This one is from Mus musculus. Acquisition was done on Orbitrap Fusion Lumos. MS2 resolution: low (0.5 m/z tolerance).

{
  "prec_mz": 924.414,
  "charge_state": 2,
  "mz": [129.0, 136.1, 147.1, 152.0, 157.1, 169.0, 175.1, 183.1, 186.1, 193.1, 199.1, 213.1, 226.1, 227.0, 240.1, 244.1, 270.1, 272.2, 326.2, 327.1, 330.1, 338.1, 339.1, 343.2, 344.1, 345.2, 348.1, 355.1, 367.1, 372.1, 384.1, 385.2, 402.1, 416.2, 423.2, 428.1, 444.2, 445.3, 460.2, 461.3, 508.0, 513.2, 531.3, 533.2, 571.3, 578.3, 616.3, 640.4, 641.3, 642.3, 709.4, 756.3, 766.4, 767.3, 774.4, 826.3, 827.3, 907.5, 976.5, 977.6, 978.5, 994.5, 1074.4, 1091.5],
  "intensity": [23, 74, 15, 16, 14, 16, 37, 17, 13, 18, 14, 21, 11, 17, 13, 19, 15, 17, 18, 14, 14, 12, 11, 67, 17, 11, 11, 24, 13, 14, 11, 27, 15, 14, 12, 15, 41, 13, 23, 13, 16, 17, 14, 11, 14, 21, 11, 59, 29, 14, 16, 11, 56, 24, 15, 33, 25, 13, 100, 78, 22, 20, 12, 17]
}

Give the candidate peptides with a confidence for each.
EGTDQQDPIGS[Phospho]PVTPAR
Certainty: near certain
Competing matches: nothing close

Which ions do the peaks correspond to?
y10-H3PO4 (976.5), y3 (343.2), y6 (640.4), y8-H3PO4 (766.4), y4 (444.2), y1 (175.1), b4-H2O (385.2), y8-H3PO4 iso1 (767.3), y3-NH3 (326.2), b5-H2O (513.2), y11-H3PO4 (1091.5), y7-H3PO4 (709.4), b2-H2O (169.0), b3-H2O (270.1), b5 (531.3), y1-H2O (157.1), y4 iso1 (445.3), y10 (1074.4), b7-H2O (756.3)

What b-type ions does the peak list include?
b5.

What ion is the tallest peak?
The annotation at m/z 976.5 is y10-H3PO4, which stands for the last 10 residues (PIGSPVTPAR), charge 1+ after loss of phosphoric acid.

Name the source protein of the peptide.
Leucine-rich repeat-containing protein 75A (Lrrc75a, Q7TSF4), residues 312 to 328.

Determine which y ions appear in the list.
y1, y3, y4, y6 and y10.